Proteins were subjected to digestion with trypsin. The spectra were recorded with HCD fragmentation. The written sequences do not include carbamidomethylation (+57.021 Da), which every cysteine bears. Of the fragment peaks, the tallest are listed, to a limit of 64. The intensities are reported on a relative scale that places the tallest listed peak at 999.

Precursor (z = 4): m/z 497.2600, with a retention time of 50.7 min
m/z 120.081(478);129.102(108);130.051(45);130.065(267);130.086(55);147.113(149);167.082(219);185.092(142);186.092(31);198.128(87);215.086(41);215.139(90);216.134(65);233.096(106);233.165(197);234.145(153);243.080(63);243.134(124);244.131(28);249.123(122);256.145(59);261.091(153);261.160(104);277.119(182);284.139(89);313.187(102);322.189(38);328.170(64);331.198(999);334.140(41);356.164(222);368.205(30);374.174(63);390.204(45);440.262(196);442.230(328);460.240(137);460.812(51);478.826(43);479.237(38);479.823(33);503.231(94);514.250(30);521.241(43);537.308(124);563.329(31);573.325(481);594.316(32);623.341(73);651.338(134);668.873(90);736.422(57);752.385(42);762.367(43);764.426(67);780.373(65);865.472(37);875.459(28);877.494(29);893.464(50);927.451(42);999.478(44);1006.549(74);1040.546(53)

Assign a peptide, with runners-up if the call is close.
EMLFEGGPRPWILEPSK (prob. 99%)

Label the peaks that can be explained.
120.08 imm. F | 129.10 y1-H2O+ | 130.09 y1-NH3+ | 147.11 y1+ | 167.08 internal PS-H2O | 185.09 internal PS | 215.14 internal LE-CO | 216.13 y2-H2O+ | 233.10 a2+ | 233.17 internal LF-CO | 234.15 y2+ | 243.08 b2-H2O+ | 243.13 internal LE | 249.12 internal FE-CO | 256.15 internal PW-CO | 261.09 b2+ | 261.16 internal LF | 277.12 internal FE | 284.14 internal PW | 313.19 y3-H2O+ | 331.20 y3+ | 334.14 internal FEG | 356.16 b3-H2O+ | 368.21 internal GGPR | 374.17 b3+ | 390.20 internal LFE | 442.23 y4-H2O+ | 460.24 y4+ | 503.23 b4-H2O+ | 521.24 b4+ | 563.33 y9++ | 573.33 y5+ | 668.87 y12++ | 999.48 b9-H2O+

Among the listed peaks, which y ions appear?
y1, y2, y3, y4, y5, y9 and y12.

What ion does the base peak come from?
The peak at m/z 331.198 is the ion y3+, which here means the last 3 residues (PSK), charge 1+.